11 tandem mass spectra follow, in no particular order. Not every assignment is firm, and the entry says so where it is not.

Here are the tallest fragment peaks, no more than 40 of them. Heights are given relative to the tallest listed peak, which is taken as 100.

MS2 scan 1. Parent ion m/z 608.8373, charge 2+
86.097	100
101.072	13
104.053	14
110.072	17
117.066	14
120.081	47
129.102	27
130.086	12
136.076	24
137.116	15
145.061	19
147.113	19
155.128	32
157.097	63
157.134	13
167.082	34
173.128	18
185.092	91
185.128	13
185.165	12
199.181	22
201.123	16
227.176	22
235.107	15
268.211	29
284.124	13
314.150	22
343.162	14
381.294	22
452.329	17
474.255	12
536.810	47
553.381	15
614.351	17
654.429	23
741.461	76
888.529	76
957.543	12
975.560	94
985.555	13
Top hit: GSPSFSTTALLK[Label:13C(6)15N(2)], probability 99%
Mods: a heavy SILAC label on K12 | Cleavages seen: 10 of 11 | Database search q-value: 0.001 | Order not fixed by the main ion series: G1-S2
Explained peaks: {"immonium L/I": 86.097, "y9": 975.560, "internal SP": 185.092, "y7": 741.461, "y8": 888.529, "internal SP-CO": 157.097, "immonium F": 120.081, "y10^2": 536.810, "internal SP-H2O": 167.082, "y1": 155.128, "y2": 268.211, "y6": 654.429, "internal LL": 227.176, "internal LL-CO": 199.181, "y3": 381.294, "b2": 145.061, "y4": 452.329, "internal SF": 235.107, "y1-H2O": 137.116, "y5": 553.381, "a2": 117.066, "internal AL": 185.128, "internal AL-CO": 157.134, "y9-H2O": 957.543}

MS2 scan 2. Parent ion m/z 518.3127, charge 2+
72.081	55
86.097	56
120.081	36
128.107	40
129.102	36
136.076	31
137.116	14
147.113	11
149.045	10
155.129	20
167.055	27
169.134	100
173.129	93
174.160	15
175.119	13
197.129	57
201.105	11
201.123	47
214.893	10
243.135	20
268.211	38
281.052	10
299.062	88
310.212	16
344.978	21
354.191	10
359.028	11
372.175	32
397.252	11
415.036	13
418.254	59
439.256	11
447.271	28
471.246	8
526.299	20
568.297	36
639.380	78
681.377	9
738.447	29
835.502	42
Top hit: VTPVLEEIK[Label:13C(6)15N(2)], probability 99%
Mods: a heavy SILAC label on K9 | Cleavages seen: 7 of 8 | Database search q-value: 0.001 | Order not fixed by the main ion series: V1-T2
Explained peaks: {"internal PV-CO": 169.134, "a2": 173.129, "b6": 639.380, "y7^2": 418.254, "internal PV": 197.129, "immonium L/I": 86.097, "immonium V": 72.081, "b2": 201.123, "y7": 835.502, "y2": 268.211, "internal PVLEE": 568.297, "internal LEE": 372.175, "y6": 738.447, "y4": 526.299, "internal LE": 243.135, "y1": 155.129, "internal PVL": 310.212, "y1-H2O": 137.116, "internal PVLE": 439.256, "b4": 397.252, "internal VLEE": 471.246}

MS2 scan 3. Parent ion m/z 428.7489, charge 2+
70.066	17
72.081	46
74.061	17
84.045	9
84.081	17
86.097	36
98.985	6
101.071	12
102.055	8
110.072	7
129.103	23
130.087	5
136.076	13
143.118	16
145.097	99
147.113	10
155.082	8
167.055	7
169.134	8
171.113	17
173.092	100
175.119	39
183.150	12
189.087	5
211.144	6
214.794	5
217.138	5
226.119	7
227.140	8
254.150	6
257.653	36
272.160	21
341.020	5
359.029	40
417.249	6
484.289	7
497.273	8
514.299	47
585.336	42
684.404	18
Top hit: TAVAPIER, probability 80%; else something else, probability 20%
Explained peaks: {"b2": 173.092, "a2": 145.097, "y4": 514.299, "immonium V": 72.081, "y5": 585.336, "y1": 175.119, "immonium L/I": 86.097, "y4^2": 257.653, "b3": 272.160, "y6": 684.404, "internal AV": 171.113, "a1": 74.061, "immonium P": 70.066, "internal AV-CO": 143.118, "internal PI-CO": 183.150, "immonium E-H2O": 84.045, "y4-NH3": 497.273, "b2-H2O": 155.082, "immonium E": 102.055, "internal PI": 211.144, "b3-H2O": 254.150, "y3": 417.249}

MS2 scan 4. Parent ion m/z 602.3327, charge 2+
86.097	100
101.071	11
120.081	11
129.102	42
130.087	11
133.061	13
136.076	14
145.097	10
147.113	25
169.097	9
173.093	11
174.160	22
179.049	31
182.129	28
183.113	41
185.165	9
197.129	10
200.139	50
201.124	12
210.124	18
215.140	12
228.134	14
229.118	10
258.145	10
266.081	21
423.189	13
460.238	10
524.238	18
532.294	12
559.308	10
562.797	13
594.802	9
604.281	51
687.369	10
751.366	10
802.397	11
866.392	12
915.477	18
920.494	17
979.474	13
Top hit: VAGMLGLREEK via the M+1 peak, probability 35%; else KERLC[Carbamidomethyl]DVVGK, probability 15%; else something else, probability 50%
Different peptides fit this precursor.
Explained peaks for the leading candidate: {"immonium L/I": 86.097, "a3": 200.139, "y1-H2O": 129.102, "y1": 147.113, "b3-H2O": 210.124, "b3": 228.134, "y1-NH3": 130.087, "y2-H2O": 258.145}

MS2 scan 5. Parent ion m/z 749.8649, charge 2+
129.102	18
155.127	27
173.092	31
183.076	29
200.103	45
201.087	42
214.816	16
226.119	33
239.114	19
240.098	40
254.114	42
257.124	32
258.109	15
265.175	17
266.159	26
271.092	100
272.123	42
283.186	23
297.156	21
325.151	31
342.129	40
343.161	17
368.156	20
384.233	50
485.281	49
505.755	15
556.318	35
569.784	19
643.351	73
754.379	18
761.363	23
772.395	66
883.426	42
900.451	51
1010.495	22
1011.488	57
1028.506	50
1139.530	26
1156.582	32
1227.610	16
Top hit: EAAAQQQESATTQK[Label:13C(6)15N(2)], probability 99%
Mods: a heavy SILAC label on K14 | Cleavages seen: 12 of 13 | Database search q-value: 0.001 | Order not fixed by the main ion series: E1-A2
Explained peaks: {"y6": 643.351, "y7": 772.395, "y9-NH3": 1011.488, "y8": 900.451, "y9": 1028.506, "y3": 384.233, "y4": 485.281, "internal AQ": 200.103, "b3": 272.123, "b2": 201.087, "y8-NH3": 883.426, "b3-H2O": 254.114, "internal QE-H2O": 240.098, "y5": 556.318, "internal QQ": 257.124, "b4-H2O": 325.151, "a2": 173.092, "b2-H2O": 183.076, "y1": 155.127, "y2-NH3": 266.159, "y2": 283.186, "y9-H2O": 1010.495, "y10-H2O^2": 569.784, "y7-H2O": 754.379, "y2-H2O": 265.175, "b4": 343.161, "y11": 1227.610, "internal QE": 258.109, "y9-H2O^2": 505.755}

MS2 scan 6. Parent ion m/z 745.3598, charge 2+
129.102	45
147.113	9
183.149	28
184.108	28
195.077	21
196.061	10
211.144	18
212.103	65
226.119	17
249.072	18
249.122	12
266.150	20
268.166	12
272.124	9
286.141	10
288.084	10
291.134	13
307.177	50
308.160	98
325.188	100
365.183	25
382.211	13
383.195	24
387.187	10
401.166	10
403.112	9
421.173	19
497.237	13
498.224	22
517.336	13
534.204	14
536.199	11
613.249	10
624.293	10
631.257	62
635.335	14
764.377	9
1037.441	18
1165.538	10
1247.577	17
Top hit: no reliable match

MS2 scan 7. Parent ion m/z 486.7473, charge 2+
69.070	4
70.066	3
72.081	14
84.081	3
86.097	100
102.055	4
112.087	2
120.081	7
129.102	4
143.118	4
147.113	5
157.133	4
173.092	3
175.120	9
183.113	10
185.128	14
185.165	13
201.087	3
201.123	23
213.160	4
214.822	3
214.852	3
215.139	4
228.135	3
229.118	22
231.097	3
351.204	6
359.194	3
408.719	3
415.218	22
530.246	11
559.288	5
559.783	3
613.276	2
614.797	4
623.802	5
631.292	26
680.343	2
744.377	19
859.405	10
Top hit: IDITDTER[Label:13C(6)15N(4)], probability 99%
Mods: a heavy SILAC label on R8 | Cleavages seen: 6 of 7 | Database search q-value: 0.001 | Order not fixed by the main ion series: T6-E7
Explained peaks: {"immonium L/I": 86.097, "y5": 631.292, "a2": 201.123, "b2": 229.118, "y3": 415.218, "y6": 744.377, "y1": 185.128, "y4": 530.246, "y7": 859.405, "internal IT": 215.139, "immonium E": 102.055, "internal TE": 231.097, "y5-H2O": 613.276}

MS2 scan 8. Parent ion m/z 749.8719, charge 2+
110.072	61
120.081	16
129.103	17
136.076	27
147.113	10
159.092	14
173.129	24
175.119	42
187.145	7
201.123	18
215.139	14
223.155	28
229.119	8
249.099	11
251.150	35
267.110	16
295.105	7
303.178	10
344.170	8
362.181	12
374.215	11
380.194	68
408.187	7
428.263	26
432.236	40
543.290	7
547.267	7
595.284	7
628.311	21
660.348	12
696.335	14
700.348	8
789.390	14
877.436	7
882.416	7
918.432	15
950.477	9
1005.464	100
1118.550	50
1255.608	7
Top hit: IEHLSEELDAWR via the M+1 peak, probability 99%
Mods: none | Cleavages seen: 9 of 11 | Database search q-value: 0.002 | Order not fixed by the main ion series: I1-E2, A10-W11
Explained peaks: {"y8": 1005.464, "b3": 380.194, "immonium H": 110.072, "y9": 1118.550, "y1": 175.119, "y3": 432.236, "internal HL": 251.150, "internal HL-CO": 223.155, "internal LS-CO": 173.129, "y10^2": 628.311, "internal LS": 201.123, "internal EH": 267.110, "y7": 918.432, "y6": 789.390, "immonium W": 159.092, "a2": 215.139, "y5": 660.348, "b3-H2O": 362.181, "internal EH-H2O": 249.099, "y2-NH3": 344.170, "internal LD": 229.119, "y4": 547.267, "y10": 1255.608}

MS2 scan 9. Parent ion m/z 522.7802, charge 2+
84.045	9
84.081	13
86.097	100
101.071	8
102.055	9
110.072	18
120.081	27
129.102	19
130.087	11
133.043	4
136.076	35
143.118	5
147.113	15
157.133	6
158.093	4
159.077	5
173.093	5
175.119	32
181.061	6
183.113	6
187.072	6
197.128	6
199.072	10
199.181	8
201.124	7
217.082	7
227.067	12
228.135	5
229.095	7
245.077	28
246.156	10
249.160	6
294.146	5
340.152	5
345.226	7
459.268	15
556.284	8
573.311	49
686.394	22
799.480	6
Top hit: EDLLNNVAR via the M+1 peak, probability 90%
Mods: none | Cleavages seen: 7 of 8 | Order not fixed by the main ion series: E1-D2
Explained peaks: {"immonium L/I": 86.097, "y5": 573.311, "y1": 175.119, "b2": 245.077, "y6": 686.394, "y4": 459.268, "b2-H2O": 227.067, "y2": 246.156, "immonium E-H2O": 84.045, "a1": 102.055, "y5-NH3": 556.284, "a2": 217.082, "internal NN": 229.095, "y3": 345.226, "y7": 799.480, "b3-H2O": 340.152, "internal LN": 228.135, "y1-NH3": 158.093}

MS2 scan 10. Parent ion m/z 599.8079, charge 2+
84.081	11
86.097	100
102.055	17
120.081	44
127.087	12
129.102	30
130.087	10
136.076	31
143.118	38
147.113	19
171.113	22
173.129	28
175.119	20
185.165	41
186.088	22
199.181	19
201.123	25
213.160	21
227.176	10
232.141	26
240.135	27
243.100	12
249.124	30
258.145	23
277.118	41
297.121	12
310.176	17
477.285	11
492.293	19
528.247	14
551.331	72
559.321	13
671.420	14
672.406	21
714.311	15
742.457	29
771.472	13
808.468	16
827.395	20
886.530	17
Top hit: GLSILADSMYK via the M+1 peak, probability 90%
Mods: none | Cleavages seen: 7 of 10 | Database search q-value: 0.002 | Order not fixed by the main ion series: G1-L2, A6-D7, S8-M9
Explained peaks: {"immonium L/I": 86.097, "a2": 143.118, "immonium Y": 136.076, "y1-H2O": 129.102, "b3-H2O": 240.135, "b3": 258.145, "b2": 171.113, "y7": 827.395, "y1": 147.113, "y2": 310.176, "y6": 714.311, "y4": 528.247, "immonium K-NH3": 84.081, "y1-NH3": 130.087}

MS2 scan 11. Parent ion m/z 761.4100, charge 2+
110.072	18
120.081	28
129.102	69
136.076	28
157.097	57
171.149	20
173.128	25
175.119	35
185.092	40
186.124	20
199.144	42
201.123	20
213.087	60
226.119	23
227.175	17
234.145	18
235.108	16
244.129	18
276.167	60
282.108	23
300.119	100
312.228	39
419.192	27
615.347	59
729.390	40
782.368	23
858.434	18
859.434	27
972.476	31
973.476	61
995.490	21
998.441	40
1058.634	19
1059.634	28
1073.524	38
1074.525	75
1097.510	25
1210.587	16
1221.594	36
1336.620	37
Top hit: VVILVTDANDEAPR[Label:13C(6)15N(4)], probability 85%; else something else, probability 15%
Mods: a heavy SILAC label on R14 | Cleavages seen: 5 of 13 | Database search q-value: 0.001 | Order not fixed by the main ion series: T6-D7, A8-R14
Explained peaks: {"b2": 199.144, "y9": 998.441, "b3": 312.228, "y10": 1097.510, "y7": 782.368, "a2": 171.149, "y11": 1210.587}

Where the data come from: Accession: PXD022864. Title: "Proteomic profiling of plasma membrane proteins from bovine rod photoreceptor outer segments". Species in the dataset: Bos taurus and Mus musculus. Protease used: trypsin. Note that the data were acquired on Q Exactive HF with HCD fragmentation.